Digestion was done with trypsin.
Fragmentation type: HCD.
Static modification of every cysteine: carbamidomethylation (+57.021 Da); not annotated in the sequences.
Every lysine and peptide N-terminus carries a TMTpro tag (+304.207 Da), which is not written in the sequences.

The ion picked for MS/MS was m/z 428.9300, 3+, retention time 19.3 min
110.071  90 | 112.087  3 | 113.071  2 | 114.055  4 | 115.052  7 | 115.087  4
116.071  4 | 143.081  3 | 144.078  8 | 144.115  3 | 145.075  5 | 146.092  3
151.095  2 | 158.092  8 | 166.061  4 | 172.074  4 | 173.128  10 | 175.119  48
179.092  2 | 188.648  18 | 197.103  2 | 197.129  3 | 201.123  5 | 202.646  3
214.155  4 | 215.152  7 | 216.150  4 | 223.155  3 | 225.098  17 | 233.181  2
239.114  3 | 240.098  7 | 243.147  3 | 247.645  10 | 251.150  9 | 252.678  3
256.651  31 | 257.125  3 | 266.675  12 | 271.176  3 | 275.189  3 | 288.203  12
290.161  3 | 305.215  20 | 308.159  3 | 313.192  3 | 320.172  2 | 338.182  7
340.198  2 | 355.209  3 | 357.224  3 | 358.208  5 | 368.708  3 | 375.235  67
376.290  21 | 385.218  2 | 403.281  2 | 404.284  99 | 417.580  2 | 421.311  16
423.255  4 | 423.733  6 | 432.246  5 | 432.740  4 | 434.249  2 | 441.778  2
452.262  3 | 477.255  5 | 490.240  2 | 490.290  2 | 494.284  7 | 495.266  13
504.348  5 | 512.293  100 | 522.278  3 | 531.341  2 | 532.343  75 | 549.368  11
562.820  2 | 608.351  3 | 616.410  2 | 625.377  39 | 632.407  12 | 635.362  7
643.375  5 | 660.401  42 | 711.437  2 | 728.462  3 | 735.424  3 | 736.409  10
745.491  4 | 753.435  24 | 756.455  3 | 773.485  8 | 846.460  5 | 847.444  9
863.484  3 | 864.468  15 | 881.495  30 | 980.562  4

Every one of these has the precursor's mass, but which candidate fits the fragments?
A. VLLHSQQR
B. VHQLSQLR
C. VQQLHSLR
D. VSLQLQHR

Answer: C
For the b and y ions, the match counts are 3 for A, 5 for B, 13 for C and 3 for D.

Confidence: firm
Peak identities:
110.071,immonium H
112.087,immonium R-NH3
158.092,y1-NH3
173.128,int SL-CO
175.119,y1
197.103,int HS-CO
201.123,int SL
223.155,int LH-CO
225.098,int HS
247.645,y4-H2O++
251.150,int LH
256.651,y4++
257.125,int QQ
271.176,y2-NH3
288.203,y2
305.215,whole tag
313.192,y5++
320.172,int LHS-H2O
338.182,int LHS
357.224,y3-H2O
358.208,y3-NH3
368.708,y6-NH3++
375.235,y3
376.290,a1
404.284,b1
423.255,prec-NH3+++
432.246,y7-H2O++
432.740,y7-NH3++
490.290,b6-H2O++
494.284,y4-H2O
495.266,y4-NH3
504.348,a2
512.293,y4
532.343,b2
608.351,y5-NH3
625.377,y5
632.407,a3
643.375,b3-NH3
660.401,b3
735.424,y6-H2O
736.409,y6-NH3
745.491,a4
753.435,y6
756.455,b4-NH3
773.485,b4
863.484,y7-H2O
864.468,y7-NH3
881.495,y7